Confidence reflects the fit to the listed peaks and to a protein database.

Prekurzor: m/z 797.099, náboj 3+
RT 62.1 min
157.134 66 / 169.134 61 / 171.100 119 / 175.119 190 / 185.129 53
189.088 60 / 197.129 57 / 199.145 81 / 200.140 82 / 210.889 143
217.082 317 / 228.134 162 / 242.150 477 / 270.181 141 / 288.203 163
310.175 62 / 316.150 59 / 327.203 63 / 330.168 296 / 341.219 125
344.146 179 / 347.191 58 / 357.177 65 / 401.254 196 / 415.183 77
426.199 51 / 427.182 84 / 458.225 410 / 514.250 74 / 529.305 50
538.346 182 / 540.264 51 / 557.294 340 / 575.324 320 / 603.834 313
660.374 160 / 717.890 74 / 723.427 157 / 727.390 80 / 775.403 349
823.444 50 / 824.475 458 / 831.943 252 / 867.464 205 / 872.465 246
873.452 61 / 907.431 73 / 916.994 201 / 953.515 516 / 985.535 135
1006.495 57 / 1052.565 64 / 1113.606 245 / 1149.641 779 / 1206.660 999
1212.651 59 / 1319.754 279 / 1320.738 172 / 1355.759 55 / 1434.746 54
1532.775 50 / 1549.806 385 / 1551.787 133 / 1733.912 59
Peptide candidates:
- TDIQVVAIN(deam)DLGPVETNAHLLR 99%
Modifications: deamidation on N9
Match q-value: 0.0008
Organism: Brucella abortus
Precursor neutral mass: 2388.275 Da
Residues the ladder does not order: T1-D2, P13-V14, N17-A18, H19-L20
Assignments: {"175.119": "y1+", "288.203": "y2+", "538.346": "y4+", "723.427": "y6+", "824.475": "y7+", "953.515": "y8+", "1149.641": "y10+", "575.324": "y10++", "1206.660": "y11+", "603.834": "y11++", "1319.754": "y12+", "660.374": "y12++", "717.890": "y13++", "1549.806": "y14+", "775.403": "y14++", "831.943": "y15++", "1733.912": "y16+", "867.464": "y16++", "916.994": "y17++", "217.082": "b2+", "330.168": "b3+", "458.225": "b4+", "557.294": "b5+", "1532.775": "y14-NH3+", "540.264": "b5-NH3+", "189.088": "a2+", "157.134": "internal AI-CO", "169.134": "internal PV-CO", "185.129": "internal AI", "197.129": "internal PV", "199.145": "internal VV", "200.140": "internal QV-CO", "228.134": "internal QV", "242.150": "internal IQ", "270.181": "internal VVA", "327.203": "internal QVV", "341.219": "internal IQV", "344.146": "internal IN(deam)D", "357.177": "internal DIQ", "415.183": "internal AIN(deam)D"}

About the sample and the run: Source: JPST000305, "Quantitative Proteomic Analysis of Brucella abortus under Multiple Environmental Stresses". The sample was sourced from Brucella abortus. Recorded for this sample: strain: 104-M; material: cells. Digestion protease: trypsin. Which instrument? Q Exactive.